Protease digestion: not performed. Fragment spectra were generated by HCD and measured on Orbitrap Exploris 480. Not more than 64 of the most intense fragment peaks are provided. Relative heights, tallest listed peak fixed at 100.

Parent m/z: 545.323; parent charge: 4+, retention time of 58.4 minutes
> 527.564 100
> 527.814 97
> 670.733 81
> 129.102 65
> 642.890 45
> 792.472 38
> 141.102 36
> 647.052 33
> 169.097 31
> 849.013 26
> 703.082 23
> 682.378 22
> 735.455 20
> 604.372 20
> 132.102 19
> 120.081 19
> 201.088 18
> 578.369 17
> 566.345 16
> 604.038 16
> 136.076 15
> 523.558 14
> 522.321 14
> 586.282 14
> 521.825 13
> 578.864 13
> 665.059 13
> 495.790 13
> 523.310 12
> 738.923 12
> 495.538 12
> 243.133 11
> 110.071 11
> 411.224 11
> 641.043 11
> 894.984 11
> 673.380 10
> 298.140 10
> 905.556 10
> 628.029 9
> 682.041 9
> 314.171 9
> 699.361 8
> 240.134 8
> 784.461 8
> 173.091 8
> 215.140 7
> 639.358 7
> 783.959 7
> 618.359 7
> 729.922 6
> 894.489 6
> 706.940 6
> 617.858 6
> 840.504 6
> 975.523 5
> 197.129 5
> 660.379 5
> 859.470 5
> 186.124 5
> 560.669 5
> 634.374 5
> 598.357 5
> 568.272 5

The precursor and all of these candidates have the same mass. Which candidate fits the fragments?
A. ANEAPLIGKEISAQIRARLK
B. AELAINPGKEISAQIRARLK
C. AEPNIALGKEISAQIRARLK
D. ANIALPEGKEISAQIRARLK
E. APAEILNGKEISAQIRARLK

E, namely APAEILNGKEISAQIRARLK. Matches among the b and y ions: 8 for A, 9 for B, 9 for C, 8 for D and 15 for E.

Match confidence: confident
Marked peaks:
| m/z | ion |
|---|---|
| 521.825 | y9++ |
| 578.369 | y10++ |
| 642.890 | y11++ |
| 706.940 | y12++ |
| 735.455 | y13++ |
| 792.472 | y14++ |
| 849.013 | y15++ |
| 566.345 | y15+++ |
| 905.556 | y16++ |
| 604.038 | y16+++ |
| 647.052 | y17+++ |
| 670.733 | y18+++ |
| 703.082 | y19+++ |
| 527.564 | y19++++ |
| 169.097 | b2 |
| 240.134 | b3 |
| 129.102 | y1-H2O |
| 634.374 | y11-NH3++ |
| 783.959 | y14-NH3++ |
| 840.504 | y15-NH3++ |
| 141.102 | a2 |
| 298.140 | PAE internal |
| 314.171 | AEI internal |
| 411.224 | PAEI internal |
| 527.814 | y19++++ iso1 |
| 604.372 | y16+++ iso1 |
| 784.461 | y14-NH3++ iso1 |